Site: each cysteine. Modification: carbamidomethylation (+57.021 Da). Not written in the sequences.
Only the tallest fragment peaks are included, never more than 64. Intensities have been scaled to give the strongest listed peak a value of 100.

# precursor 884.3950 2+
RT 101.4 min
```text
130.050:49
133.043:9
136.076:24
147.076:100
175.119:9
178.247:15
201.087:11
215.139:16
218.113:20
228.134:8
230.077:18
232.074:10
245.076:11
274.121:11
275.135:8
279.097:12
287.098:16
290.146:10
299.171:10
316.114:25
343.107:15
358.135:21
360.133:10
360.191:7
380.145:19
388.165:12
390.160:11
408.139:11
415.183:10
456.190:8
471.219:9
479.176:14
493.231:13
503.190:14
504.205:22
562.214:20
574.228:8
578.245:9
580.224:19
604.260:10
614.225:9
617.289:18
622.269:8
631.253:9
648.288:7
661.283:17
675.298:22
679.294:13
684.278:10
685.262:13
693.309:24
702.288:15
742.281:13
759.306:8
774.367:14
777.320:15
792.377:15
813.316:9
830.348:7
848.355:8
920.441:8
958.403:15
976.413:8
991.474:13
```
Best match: LTYDEAVQACLNDGAQ - 99%
Modifications: only the fixed ones; Intensity explained: 75%; Bond coverage: 13 of 15; Measured neutral mass: 1766.775 Da; Peptide ends: one end was not made by the enzyme
Peak assignments:
147.076: y1
130.050: y1-NH3
316.114: int DEA
693.309: b6
136.076: imm. Y
675.298: b6-H2O
504.205: y5
358.135: int NDGA
218.113: y2
380.145: int TYD
617.289: y6
230.077: int ND
287.098: int NDG
215.139: b2
792.377: b7
958.403: y9-H2O
777.320: y7
479.176: int YDEA
774.367: b7-H2O
503.190: int CLND
493.231: b4
991.474: b9
279.097: int YD
388.165: int CLN
408.139: int YDE
245.076: int DE
390.160: y4
201.087: y2-NH3
274.121: int CL
604.260: b5-H2O
415.183: int DEAV
232.074: int AC
299.171: int AVQ
360.133: int QAC
133.043: imm. C(cam)
920.441: b8
848.355: y8
622.269: b5
228.134: int VQ
759.306: y7-H2O
976.413: y9
275.135: y3
360.191: b3-H2O
830.348: y8-H2O

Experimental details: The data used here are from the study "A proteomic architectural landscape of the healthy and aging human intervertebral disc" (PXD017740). Derived from Homo sapiens. Recorded for this sample: material: intervertebral disc; extract: 4M guanidine hydrochloride extract, tryptic peptides; fraction: high pH reversed-phase fraction 2. Proteins were subjected to digestion with trypsin. Instrument: Orbitrap Fusion Lumos, HCD.